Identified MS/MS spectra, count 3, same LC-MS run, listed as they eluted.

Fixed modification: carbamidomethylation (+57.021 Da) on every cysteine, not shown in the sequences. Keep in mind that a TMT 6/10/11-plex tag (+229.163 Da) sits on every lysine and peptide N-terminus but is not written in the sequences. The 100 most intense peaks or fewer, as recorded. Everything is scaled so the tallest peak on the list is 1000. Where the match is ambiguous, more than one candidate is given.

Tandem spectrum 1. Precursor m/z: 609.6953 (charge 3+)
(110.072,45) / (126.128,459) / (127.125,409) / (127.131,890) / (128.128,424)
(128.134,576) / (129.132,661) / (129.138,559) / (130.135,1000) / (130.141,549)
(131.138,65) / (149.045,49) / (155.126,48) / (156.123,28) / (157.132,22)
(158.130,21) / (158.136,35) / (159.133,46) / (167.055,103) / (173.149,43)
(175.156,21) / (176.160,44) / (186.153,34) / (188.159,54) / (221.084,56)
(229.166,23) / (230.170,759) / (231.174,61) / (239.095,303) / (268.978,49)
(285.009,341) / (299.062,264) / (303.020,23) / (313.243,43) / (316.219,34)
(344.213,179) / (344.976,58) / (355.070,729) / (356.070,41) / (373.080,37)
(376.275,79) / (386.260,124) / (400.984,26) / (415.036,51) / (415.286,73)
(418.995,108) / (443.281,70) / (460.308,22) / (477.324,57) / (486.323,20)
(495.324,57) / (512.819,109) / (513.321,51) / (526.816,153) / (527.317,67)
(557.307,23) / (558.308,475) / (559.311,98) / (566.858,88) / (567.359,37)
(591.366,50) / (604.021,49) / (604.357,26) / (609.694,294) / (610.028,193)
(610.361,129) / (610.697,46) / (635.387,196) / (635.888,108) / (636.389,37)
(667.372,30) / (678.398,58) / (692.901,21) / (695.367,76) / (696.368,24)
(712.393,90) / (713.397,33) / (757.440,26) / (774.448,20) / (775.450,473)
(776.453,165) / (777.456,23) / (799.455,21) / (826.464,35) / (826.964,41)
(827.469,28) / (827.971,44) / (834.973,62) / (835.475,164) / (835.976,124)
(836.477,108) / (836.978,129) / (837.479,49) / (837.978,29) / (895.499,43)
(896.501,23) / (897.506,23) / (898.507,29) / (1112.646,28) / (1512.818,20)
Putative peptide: NVDHKPSNTK
Confidence: 99%
Molecular formula: C71[13C]12H138N19[15N]3O23; Order taken from the database: none
Peak labels: 110.07 = Imm-H | 126.13 = reporter ion | 127.13 = reporter ion | 127.13 = reporter ion | 128.13 = reporter ion | 128.13 = reporter ion | 129.13 = reporter ion | 129.14 = reporter ion | 130.14 = reporter ion | 130.14 = reporter ion | 131.14 = reporter ion | 230.17 = tag ion | 231.17 = tag ion isotope | 316.22 = a1 | 344.21 = b1 | 376.28 = y1 | 415.29 = a2 | 443.28 = b2 | 477.32 = y2 | 526.82 = b5++ | 527.32 = b5++ isotope | 558.31 = b3 | 559.31 = b3 isotope | 566.86 = y6++ | 567.36 = y6++ isotope | 591.37 = y3 | 604.02 = precursor-NH3+++ | 604.36 = precursor-NH3+++ isotope | 609.69 = precursor+++ | 610.03 = precursor+++ isotope | 610.36 = precursor+++ 2nd isotope | 610.70 = precursor+++ 3rd isotope | 635.39 = y7++ | 635.89 = y7++ isotope | 636.39 = y7++ 2nd isotope | 667.37 = b8-NH3++ | 678.40 = y4 | 692.90 = y8++ | 695.37 = b4 | 696.37 = b4 isotope | 757.44 = y5-H2O | 775.45 = y5 | 776.45 = y5 isotope | 777.46 = y5 2nd isotope

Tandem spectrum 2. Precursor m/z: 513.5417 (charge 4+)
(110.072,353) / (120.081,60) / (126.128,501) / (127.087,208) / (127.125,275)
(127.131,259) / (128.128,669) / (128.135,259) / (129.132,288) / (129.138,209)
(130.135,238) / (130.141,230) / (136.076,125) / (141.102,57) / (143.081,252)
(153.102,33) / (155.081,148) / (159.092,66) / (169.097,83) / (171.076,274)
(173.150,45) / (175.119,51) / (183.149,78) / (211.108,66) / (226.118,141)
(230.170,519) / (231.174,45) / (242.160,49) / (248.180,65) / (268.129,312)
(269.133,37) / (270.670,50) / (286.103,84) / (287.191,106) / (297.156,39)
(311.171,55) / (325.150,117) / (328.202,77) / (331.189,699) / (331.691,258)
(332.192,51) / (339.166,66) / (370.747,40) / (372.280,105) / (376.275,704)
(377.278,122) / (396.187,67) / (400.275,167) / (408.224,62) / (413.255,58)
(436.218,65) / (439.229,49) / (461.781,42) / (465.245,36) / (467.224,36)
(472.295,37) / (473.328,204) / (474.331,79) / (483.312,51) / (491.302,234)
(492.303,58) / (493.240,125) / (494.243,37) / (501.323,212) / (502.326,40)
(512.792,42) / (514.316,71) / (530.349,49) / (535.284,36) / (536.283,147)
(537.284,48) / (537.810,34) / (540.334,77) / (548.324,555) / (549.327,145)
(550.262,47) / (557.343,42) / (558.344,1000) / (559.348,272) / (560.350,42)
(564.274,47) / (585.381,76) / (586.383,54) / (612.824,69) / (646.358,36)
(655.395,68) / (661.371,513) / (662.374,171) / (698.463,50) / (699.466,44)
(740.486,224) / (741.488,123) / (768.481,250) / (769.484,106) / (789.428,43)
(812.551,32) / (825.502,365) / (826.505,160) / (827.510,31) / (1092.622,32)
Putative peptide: GLTGPIGPPGPAGAN(deam)GEK with an M+2 precursor
Confidence: 85%
Molecular formula: C85[13C]8H151N21[15N]2O28; Order taken from the database: P8-E17
Peak labels: 126.13 = reporter ion | 127.13 = reporter ion | 127.13 = reporter ion | 128.13 = reporter ion | 128.14 = reporter ion | 129.13 = reporter ion | 129.14 = reporter ion | 130.14 = reporter ion | 130.14 = reporter ion | 226.12 = GPA internal | 230.17 = tag ion | 231.17 = tag ion isotope | 287.19 = b1 | 297.16 = PAGA internal | 372.28 = a2 | 376.28 = y1 | 377.28 = y1 isotope | 400.28 = b2 | 473.33 = a3 | 474.33 = a3 isotope | 483.31 = b3-H2O | 501.32 = b3 | 502.33 = b3 isotope | 530.35 = a4 | 540.33 = b4-H2O | 558.34 = b4 | 559.35 = b4 isotope | 560.35 = b4 2nd isotope | 612.82 = y11++ | 655.40 = b5 | 740.49 = a6 | 741.49 = a6 isotope | 768.48 = b6 | 769.48 = b6 isotope | 825.50 = b7 | 826.51 = b7 isotope | 827.51 = b7 2nd isotope

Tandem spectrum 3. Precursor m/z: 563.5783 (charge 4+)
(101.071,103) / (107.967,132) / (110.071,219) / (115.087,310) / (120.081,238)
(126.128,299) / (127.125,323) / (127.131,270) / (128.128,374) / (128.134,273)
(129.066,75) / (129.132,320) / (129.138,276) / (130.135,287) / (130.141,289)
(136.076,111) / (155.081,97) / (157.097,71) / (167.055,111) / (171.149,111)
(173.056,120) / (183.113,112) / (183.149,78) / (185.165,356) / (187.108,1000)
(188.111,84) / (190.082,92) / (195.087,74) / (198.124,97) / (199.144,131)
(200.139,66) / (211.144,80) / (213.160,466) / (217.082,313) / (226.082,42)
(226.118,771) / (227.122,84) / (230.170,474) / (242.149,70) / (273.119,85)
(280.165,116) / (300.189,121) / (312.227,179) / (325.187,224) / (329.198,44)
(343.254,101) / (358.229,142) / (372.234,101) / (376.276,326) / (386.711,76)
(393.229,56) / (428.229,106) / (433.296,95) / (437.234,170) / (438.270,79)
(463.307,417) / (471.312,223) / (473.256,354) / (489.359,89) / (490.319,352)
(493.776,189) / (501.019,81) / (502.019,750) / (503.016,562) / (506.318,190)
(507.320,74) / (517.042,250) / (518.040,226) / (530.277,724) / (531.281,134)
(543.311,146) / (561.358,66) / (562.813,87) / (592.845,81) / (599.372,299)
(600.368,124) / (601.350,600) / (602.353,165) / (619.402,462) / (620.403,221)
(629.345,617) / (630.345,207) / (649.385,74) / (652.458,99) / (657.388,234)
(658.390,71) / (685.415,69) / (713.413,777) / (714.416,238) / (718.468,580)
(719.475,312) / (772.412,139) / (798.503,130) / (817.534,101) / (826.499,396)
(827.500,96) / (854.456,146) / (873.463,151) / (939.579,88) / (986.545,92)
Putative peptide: AGDGVPQVIVVLTDGHSK with an M+1 precursor
Confidence: 99%
Molecular formula: C94[13C]8H170N24[15N]2O30; Order taken from the database: A1-G2, P6-Q7, G15-H16
Peak labels: 101.07 = Imm-Q | 110.07 = Imm-H | 126.13 = reporter ion | 127.13 = reporter ion | 127.13 = reporter ion | 128.13 = reporter ion | 128.13 = reporter ion | 129.13 = reporter ion | 129.14 = reporter ion | 130.14 = reporter ion | 130.14 = reporter ion | 230.17 = tag ion | 312.23 = VIV internal | 325.19 = VPQ internal | 329.20 = y4++ | 358.23 = b2 | 376.28 = y1 | 386.71 = y5++ | 428.23 = y6-H2O++ | 437.23 = y6++ | 438.27 = PQVI internal | 463.31 = y2 | 473.26 = b3 | 493.78 = y7++ | 530.28 = b4 | 531.28 = b4 isotope | 543.31 = y8++ | 592.85 = y9++ | 601.35 = a5 | 602.35 = a5 isotope | 629.35 = b5 | 630.35 = b5 isotope | 649.39 = y10++ | 657.39 = y4 | 658.39 = y4 isotope | 772.41 = y5 | 854.46 = b7 | 873.46 = y6 | 986.55 = y7

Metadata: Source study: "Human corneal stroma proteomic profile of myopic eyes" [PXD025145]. The sample under study is from Homo sapiens. Lenticule stroma pooled, SDT lysis, FASP trypsin digestion, TMT labelling (6 channels), high-pH reversed-phase fractionation; nano-LC C18, Q Exactive positive mode, data-dependent top-10 HCD. Conditions of this sample: run type: fraction series; material: corneal stroma tissue (surgical lenticule); clinical group: myopia; tmt channels: low myopia (3 pools) and high myopia (3 pools); fraction: fraction 11. Proteins were subjected to digestion with trypsin. Instrument = Q Exactive; fragmentation = HCD.